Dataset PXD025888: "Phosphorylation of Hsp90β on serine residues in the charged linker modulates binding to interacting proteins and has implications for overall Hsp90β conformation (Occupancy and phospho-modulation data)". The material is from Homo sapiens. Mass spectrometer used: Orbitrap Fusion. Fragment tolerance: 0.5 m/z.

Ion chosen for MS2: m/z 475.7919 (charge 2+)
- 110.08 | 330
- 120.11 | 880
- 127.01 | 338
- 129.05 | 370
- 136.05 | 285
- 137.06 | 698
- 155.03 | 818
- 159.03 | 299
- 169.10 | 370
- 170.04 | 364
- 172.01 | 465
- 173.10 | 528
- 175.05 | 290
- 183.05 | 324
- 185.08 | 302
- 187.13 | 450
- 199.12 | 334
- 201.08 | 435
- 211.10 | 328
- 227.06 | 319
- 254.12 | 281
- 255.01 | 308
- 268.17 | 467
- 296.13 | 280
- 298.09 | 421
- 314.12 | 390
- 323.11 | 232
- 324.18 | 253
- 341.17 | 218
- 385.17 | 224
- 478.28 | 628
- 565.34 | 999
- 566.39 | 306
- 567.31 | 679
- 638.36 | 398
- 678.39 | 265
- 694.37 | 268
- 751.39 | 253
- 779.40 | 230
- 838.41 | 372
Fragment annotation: 137.06 is y1-H2O, 155.03 is y1, 172.01 is b2, 255.01 is b3-H2O, 268.17 is y2, 478.28 is y4, 565.34 is y5, 566.39 is y5 M+1, 678.39 is y6, 779.40 is y7 or b8-NH3
Call: GNTISPIIK[Label:13C(6)15N(2)] (99%)
Elemental formula: C36[13C]6H75N9[15N]2O13; Theoretical neutral mass: 949.5688 Da; Mass error: +0.5 ppm; Share of listed intensity explained: 32%; Bond coverage: 6 of 8; From protein: Amidophosphoribosyltransferase (PPAT, Q06203); Residues: 395-403; Species: Homo sapiens; Order not shown by the fragments: G1-N2, P6-I7